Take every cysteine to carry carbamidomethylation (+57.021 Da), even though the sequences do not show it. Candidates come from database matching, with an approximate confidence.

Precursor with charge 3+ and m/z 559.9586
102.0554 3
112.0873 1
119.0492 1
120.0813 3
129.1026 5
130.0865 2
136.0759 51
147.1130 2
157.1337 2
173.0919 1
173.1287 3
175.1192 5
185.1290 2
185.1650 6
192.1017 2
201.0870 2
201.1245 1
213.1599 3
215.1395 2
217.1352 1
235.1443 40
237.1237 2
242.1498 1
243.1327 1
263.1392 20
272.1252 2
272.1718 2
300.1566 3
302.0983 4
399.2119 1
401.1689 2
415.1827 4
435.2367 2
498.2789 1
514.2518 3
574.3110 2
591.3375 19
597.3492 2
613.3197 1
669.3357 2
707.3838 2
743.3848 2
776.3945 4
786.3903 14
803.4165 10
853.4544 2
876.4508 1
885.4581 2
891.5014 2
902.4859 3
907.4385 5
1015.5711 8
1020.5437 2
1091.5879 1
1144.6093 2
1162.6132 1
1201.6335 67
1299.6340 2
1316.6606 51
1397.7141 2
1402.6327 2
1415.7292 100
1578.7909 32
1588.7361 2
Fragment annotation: y1 +R = 175.12, y2 +P = 272.17, y3 +Y = 435.24, y4 +R = 591.34, y6 +PD = 803.42, y7 +V = 902.49, y8 +L = 1015.57, y9 +E = 1144.61, y10 +G = 1201.63, y11 +D = 1316.66, y12 +V = 1415.73, y13 +Y = 1578.79, b2 +VY = 263.14, y4-NH3 = 574.31, y6-NH3 = 786.39, y7-NH3 = 885.46, y11-NH3 = 1299.63, y12-H2O = 1397.71, b11-H2O++ = 613.32, a2 = 235.14, int. LV-CO = 185.17, int. LV = 213.16, int. EL-CO = 215.14, int. EL = 243.13, int. VDG = 272.13, int. GEL = 300.16, int. DGE = 302.10, int. VDGE = 401.17, int. DGEL = 415.18, imm. E = 102.06, imm. R-NH3 = 112.09, imm. Y = 136.08
Hits: {"VYVDGELVPDRYPR": "99%"}
Calculated mass: 1676.8522 Da | Explained intensity: 87% | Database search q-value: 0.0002 | Observed mass: 1676.854 Da

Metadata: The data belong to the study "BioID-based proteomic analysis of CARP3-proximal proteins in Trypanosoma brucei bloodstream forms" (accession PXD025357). Organism(s): Trypanosoma brucei. Experimental condition: material: cells; time: bloodstream form. enzyme=trypsin. The experiment used Q Exactive as its mass spectrometer. Multiply charged fragments may be listed at their singly charged m/z, since the data were charge-deconvoluted.